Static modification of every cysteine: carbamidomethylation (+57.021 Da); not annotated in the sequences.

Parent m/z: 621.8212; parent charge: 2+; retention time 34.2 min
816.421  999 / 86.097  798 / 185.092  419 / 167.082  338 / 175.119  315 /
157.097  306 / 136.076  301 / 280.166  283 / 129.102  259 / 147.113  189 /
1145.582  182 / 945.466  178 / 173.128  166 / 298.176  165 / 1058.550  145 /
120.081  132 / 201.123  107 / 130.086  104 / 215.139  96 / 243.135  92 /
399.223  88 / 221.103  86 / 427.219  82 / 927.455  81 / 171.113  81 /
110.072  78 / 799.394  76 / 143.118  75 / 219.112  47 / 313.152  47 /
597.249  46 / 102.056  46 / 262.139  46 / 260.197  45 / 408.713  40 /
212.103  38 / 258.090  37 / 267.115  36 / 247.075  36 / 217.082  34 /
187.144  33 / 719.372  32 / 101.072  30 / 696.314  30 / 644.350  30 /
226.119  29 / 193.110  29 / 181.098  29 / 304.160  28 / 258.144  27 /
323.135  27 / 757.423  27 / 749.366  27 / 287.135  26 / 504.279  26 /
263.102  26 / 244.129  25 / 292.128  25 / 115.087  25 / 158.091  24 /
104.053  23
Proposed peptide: PSLEPNTSLER (confidence 99%)
PTMs: none | Theoretical neutral mass: 1241.6252 Da | Bonds covered: 8 of 10 | Protein match: Sulfotransferase 2B1 (SULT2B1, O00204) | Position in protein: 331-341 | Measured neutral mass: 1241.628 Da | Residues the ladder does not order: N6-T7, S8-L9
Annotated peaks: {"y7": 816.421, "immonium L/I": 86.097, "b2": 185.092, "b2-H2O": 167.082, "y1": 175.119, "a2": 157.097, "b3-H2O": 280.166, "y10": 1145.582, "y8": 945.466, "internal SL-CO": 173.128, "b3": 298.176, "y9": 1058.550, "internal SL": 201.123, "internal LE-CO": 215.139, "internal LE": 243.135, "a4": 399.223, "b4": 427.219, "y8-H2O": 927.455, "y7-NH3": 799.394, "internal PNT": 313.152, "immonium E": 102.056, "y7^2+": 408.713, "internal PN": 212.103, "y6": 719.372, "y2": 304.160, "y2-NH3": 287.135, "y4": 504.279, "y1-NH3": 158.091}

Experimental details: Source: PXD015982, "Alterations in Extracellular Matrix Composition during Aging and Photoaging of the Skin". This one is from Homo sapiens. Conditions of this sample: material: skin, forearm (sun-exposed); extract: cellular fraction (NaCl/CHAPS). Cleaved with trypsin. Data acquired on LTQ Orbitrap Velos.